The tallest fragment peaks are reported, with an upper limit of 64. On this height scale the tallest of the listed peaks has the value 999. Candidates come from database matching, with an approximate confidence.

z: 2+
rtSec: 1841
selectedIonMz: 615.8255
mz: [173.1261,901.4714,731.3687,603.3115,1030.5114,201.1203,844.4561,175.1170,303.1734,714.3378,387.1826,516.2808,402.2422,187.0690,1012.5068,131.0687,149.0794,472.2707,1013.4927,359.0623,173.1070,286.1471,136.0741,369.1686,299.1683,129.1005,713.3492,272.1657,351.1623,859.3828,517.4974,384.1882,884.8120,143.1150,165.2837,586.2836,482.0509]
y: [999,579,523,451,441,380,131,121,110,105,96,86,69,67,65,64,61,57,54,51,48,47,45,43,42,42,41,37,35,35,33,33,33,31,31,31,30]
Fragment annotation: 173.1261 a2 | 175.1170 y1 | 187.0690 int(EG) | 201.1203 b2 | 286.1471 y2-NH3 | 299.1683 int(GLQ) | 303.1734 y2 | 369.1686 b4-H2O | 387.1826 b4 | 402.2422 y3 | 516.2808 y4 | 586.2836 y5-NH3 | 603.3115 y5 | 714.3378 y6-NH3 | 731.3687 y6 | 844.4561 y7 | 901.4714 y8 | 1012.5068 y9-H2O | 1013.4927 y9-NH3 | 1030.5114 y9
Sequence: SLEGLQSNVQR (0.99)
Modified residues: none
Chemical formula: C50H87N17O19
Theoretical neutral mass: 1229.6364 Da
Matched intensity: 86%
Cleavages seen: 9 of 10
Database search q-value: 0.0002
Order taken from the database: S1-L2

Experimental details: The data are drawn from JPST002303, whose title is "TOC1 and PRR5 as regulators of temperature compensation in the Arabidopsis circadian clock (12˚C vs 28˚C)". The sample under study is from Arabidopsis thaliana. Proteolytic enzyme: trypsin. The fragmentation method was HCD, and the measurements were made on Orbitrap Exploris 480.